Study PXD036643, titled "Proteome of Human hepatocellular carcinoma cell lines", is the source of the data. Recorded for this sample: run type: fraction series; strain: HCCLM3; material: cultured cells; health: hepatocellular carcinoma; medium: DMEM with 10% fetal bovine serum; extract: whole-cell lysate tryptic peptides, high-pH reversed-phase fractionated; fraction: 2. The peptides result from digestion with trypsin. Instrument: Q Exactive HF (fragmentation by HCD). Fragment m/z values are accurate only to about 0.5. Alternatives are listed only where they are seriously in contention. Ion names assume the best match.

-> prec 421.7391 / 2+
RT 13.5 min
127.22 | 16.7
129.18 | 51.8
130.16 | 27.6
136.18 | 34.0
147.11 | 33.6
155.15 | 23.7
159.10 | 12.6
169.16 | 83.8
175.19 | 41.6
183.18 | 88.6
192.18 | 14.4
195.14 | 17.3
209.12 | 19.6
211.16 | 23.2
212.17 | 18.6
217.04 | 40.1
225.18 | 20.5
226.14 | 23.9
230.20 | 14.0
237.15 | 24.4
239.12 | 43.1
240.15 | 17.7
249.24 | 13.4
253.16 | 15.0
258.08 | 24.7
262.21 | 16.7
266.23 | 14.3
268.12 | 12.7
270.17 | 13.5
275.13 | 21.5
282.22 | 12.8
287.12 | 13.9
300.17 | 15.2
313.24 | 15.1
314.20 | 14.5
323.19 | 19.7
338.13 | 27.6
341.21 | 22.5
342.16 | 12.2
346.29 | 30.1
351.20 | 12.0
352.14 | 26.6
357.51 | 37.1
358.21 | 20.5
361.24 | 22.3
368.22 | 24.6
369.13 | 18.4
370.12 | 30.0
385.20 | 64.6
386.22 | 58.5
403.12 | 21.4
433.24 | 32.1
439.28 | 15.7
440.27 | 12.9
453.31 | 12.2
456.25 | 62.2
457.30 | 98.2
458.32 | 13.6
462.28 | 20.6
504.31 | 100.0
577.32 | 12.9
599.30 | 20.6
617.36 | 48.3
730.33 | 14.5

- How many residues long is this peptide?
  Peptide length = 9 residues.

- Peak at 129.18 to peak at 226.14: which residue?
  The two peaks differ by 96.96; this matches proline (P), residue mass 97.05.

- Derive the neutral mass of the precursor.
  Mass (neutral) 841.464 Da, computed as (m/z − 1.00728) × 2.

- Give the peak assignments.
  b2 at 129.18, y1 at 147.11, b3 at 226.14, y2 at 275.13, y3 at 346.29, y4 at 433.24, y5 at 504.31, y6 at 617.36

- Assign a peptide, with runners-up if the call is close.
  AGPIASAQK
Confidence: firm, 99%
Lower-ranked matches: none close

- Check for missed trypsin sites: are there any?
  Zero.